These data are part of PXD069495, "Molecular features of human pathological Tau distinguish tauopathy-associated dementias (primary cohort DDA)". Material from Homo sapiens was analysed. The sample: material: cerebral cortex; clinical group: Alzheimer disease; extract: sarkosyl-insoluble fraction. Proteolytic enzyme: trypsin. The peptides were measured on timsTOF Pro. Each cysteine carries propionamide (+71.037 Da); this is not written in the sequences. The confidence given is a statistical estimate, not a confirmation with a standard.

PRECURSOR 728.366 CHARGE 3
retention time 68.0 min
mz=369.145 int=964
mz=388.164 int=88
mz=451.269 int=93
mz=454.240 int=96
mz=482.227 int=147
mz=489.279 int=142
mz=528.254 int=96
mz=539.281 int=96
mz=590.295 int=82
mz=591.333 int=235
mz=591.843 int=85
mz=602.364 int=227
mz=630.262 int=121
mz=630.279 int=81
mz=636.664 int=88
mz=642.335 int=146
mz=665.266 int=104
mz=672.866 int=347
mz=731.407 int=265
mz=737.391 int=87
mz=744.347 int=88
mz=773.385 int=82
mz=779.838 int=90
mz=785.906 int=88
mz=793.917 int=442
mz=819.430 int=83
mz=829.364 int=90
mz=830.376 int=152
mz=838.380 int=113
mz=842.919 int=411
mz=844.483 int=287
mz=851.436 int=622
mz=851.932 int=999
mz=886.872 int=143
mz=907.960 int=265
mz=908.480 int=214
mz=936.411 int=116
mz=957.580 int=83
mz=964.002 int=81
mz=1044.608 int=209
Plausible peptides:
#1 (-17.03)-QEQIDNQYHSLLELGEKR, probability 0.99
Modifications: cyclisation to pyroglutamate on the N-terminus | Elemental formula: C94H147N27O33 | Theoretical neutral mass: 2182.0655 Da | Bond coverage: 11 of 17 | Source protein: Isoform 3 of Spectrin alpha chain, non-erythrocytic 1 (SPTAN1, Q13813-3) | Position in protein: 1046-1063 | Species: Homo sapiens
Annotated peaks: 369.145 b3+ | 388.164 int YHS | 451.269 int HSLL | 482.227 b4+ | 489.279 y4+ | 591.333 y10++ | 602.364 y5+ | 672.866 y11++ | 731.407 y6+ | 793.917 y13++ | 842.919 y14-NH3++ | 844.483 y7+ | 851.436 y14++ | 851.932 y14++ iso1 | 907.960 y15++ | 957.580 y8+ | 1044.608 y9+